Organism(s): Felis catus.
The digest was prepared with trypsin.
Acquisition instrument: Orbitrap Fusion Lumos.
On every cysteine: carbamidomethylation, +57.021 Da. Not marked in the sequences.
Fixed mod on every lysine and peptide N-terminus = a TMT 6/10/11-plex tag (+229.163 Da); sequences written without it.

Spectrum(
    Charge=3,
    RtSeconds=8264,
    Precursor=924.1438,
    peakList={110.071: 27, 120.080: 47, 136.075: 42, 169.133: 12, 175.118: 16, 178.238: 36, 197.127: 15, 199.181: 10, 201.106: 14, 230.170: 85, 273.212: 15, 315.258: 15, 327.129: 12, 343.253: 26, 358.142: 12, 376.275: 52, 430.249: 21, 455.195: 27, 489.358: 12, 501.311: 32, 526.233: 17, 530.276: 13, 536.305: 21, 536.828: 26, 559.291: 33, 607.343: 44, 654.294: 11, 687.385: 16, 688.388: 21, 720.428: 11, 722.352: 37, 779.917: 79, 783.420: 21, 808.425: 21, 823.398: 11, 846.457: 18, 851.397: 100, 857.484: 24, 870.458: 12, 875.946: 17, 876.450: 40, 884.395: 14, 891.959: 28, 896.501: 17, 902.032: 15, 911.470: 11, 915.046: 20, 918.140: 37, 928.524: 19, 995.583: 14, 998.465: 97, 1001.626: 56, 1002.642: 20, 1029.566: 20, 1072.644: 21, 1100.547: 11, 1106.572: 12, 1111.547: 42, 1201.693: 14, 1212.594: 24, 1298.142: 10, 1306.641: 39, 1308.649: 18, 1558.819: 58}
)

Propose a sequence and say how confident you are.
AEEYEFLTPMEEAPKGMLAR 0.99

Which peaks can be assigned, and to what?
b5 at 851.40 | b6 at 998.47 | whole tag at 230.17 | y12(2+) at 779.92 | y12 at 1558.82 | Imm-F at 120.08 | Imm-Y at 136.08 | b7 at 1111.55 | b4 at 722.35 | parent-H2O(3+) at 918.14 | b3 at 559.29 | y7(2+) at 501.31 | y8(2+) at 536.83 | b8 at 1212.59 | b2 at 430.25 | y8 at 1072.64 | y1 at 175.12 | a1 at 273.21 | y9 at 1201.69 | y5-NH3 at 530.28 | y17(2+) at 1106.57 | PME internal at 358.14 | a5 at 823.40

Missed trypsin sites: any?
It contains 1, located after K15.

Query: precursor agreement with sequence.
Theory gives m/z 924.1447; the error is then -1.0 ppm.

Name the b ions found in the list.
b2, b3, b4, b5, b6, b7 and b8.